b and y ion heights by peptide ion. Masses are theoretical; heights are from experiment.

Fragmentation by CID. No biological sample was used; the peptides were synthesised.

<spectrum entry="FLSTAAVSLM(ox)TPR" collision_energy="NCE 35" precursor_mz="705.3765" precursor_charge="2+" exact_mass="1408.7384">
<mz_array>261.160 272.172 348.192 360.689 373.219 410.223 445.742 449.239 481.260 520.255 520.277 531.784 575.300 591.314 631.842 633.339 690.382 720.371 777.414 819.439 890.476 890.498 961.514 1037.534 1062.561 1138.581 1149.593 1235.634 1262.677</mz_array>
<intensity_array>0.04 0.09 0.03 0.01 0.21 0.01 0.01 0.01 0.01 0.41 0.41 0.01 0.05 0.13 0.01 0.35 0.24 1.00 0.09 0.56 0.67 0.67 0.14 0.13 0.06 0.10 0.13 0.01 0.01</intensity_array>
<ion>"b2" "y2" "b3" "y6(2+)" "y3" "y7(2+)" "y8(2+)" "b4" "y9(2+)" "y4" "b5" "y10(2+)" "y11(2+)" "b6" "y12(2+)" "y5" "b7" "y6" "b8" "y7" "y8" "b9" "y9" "b10" "y10" "b11" "y11" "b12" "y12"</ion>
</spectrum>

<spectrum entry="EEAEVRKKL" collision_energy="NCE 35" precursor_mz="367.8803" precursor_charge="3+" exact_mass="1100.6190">
<mz_array>132.102 259.092 260.197 272.700 322.234 330.130 386.756 421.722 422.274 459.172 485.769 486.795 643.461 714.342 772.504 842.437</mz_array>
<intensity_array>0.03 0.07 0.01 0.05 0.92 0.01 0.32 0.02 1.00 0.12 0.79 0.11 0.01 0.01 0.01 0.01</intensity_array>
<ion>"y1" "b2" "y2" "y4(2+)" "y5(2+)" "b3" "y6(2+)" "b7(2+)" "y7(2+)" "b4" "b8(2+)" "y8(2+)" "y5" "b6" "y6" "b7"</ion>
</spectrum>

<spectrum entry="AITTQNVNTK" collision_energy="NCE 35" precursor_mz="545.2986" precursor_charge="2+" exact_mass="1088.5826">
<mz_array>185.128 248.160 286.176 352.190 362.203 387.224 402.714 453.238 461.272 509.780 515.282 575.315 629.325 703.373 728.394 804.421 842.437 905.469 943.484 1018.553</mz_array>
<intensity_array>0.12 0.05 0.09 0.01 0.21 0.02 0.03 1.00 0.07 0.04 0.11 0.26 0.04 0.22 0.14 0.28 0.06 0.75 0.05 0.01</intensity_array>
<ion>"b2" "y2" "b3" "y6(2+)" "y3" "b4" "y7(2+)" "y8(2+)" "y4" "y9(2+)" "b5" "y5" "b6" "y6" "b7" "y7" "b8" "y8" "b9" "y9"</ion>
</spectrum>

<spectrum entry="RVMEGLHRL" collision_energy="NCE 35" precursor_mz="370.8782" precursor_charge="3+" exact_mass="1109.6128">
<mz_array>132.102 194.112 213.135 256.177 258.634 269.677 287.144 288.203 298.187 343.686 387.217 412.216 425.262 428.229 477.763 490.266 516.260 538.346 573.281 595.367 686.365 724.410 823.424 855.451 954.519</mz_array>
<intensity_array>0.08 0.01 0.37 0.09 0.02 0.10 0.03 0.17 0.59 0.01 0.21 0.05 1.00 0.02 0.02 0.29 0.33 0.07 0.55 0.13 0.11 0.02 0.01 0.01 0.01</intensity_array>
<ion>"y1" "b3(2+)" "y3(2+)" "b2" "b4(2+)" "y4(2+)" "b5(2+)" "y2" "y5(2+)" "b6(2+)" "b3" "b7(2+)" "y3" "y7(2+)" "y8(2+)" "b8(2+)" "b4" "y4" "b5" "y5" "b6" "y6" "b7" "y7" "y8"</ion>
</spectrum>

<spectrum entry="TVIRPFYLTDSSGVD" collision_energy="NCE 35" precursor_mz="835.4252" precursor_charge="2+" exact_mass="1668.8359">
<mz_array>290.135 314.207 377.167 439.250 464.199 470.309 546.316 567.361 579.226 603.830 647.346 678.825 680.273 690.862 714.430 719.372 735.367 768.906 793.357 877.493 956.421 990.577 1091.625 1103.489 1200.542 1206.652 1293.684 1356.643 1380.716 1437.737 1469.727 1568.796</mz_array>
<intensity_array>0.01 0.01 0.02 0.01 0.03 0.10 0.01 0.01 0.05 0.02 0.04 0.01 0.13 0.04 0.08 0.30 0.08 1.00 0.13 0.19 0.05 0.23 0.16 0.01 0.12 0.11 0.09 0.05 0.12 0.10 0.01 0.01</intensity_array>
<ion>"y3" "b3" "y4" "b7(2+)" "y5" "b4" "b9(2+)" "b5" "y6" "b10(2+)" "b11(2+)" "y12(2+)" "y7" "b12(2+)" "b6" "b13(2+)" "y13(2+)" "b14(2+)" "y8" "b7" "y9" "b8" "b9" "y10" "y11" "b10" "b11" "y12" "b12" "b13" "y13" "y14"</ion>
</spectrum>

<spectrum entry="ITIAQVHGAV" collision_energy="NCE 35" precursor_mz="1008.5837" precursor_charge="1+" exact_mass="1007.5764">
<mz_array>328.223 383.204 399.260 482.272 527.319 610.331 626.387 681.368 763.446 794.452 820.468 891.505 895.500</mz_array>
<intensity_array>0.01 0.20 0.01 0.08 0.02 0.04 0.08 0.10 0.49 0.07 0.36 1.00 0.02</intensity_array>
<ion>"b3" "y4" "b4" "y5" "b5" "y6" "b6" "y7" "b7" "y8" "b8" "b9" "y9"</ion>
</spectrum>

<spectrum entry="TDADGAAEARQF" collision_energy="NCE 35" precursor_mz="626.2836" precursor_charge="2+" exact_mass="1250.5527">
<mz_array>217.082 288.119 294.145 361.185 403.146 425.214 450.246 460.167 479.715 482.728 518.246 521.283 531.205 543.744 575.760 602.242 650.326 721.363 731.284 792.400 802.321 849.421 958.422 964.448 1035.485 1086.481 1150.512</mz_array>
<intensity_array>0.11 0.07 0.08 0.01 0.15 0.02 0.32 0.05 0.05 0.02 0.40 0.65 0.30 0.58 0.01 0.20 0.61 1.00 0.25 0.20 0.15 0.37 0.35 0.27 0.13 0.05 0.01</intensity_array>
<ion>"b2" "b3" "y2" "y6(2+)" "b4" "y8(2+)" "y3" "b5" "b10(2+)" "y9(2+)" "y10(2+)" "y4" "b6" "b11(2+)" "y11(2+)" "b7" "y5" "y6" "b8" "y7" "b9" "y8" "b10" "y9" "y10" "b11" "y11"</ion>
</spectrum>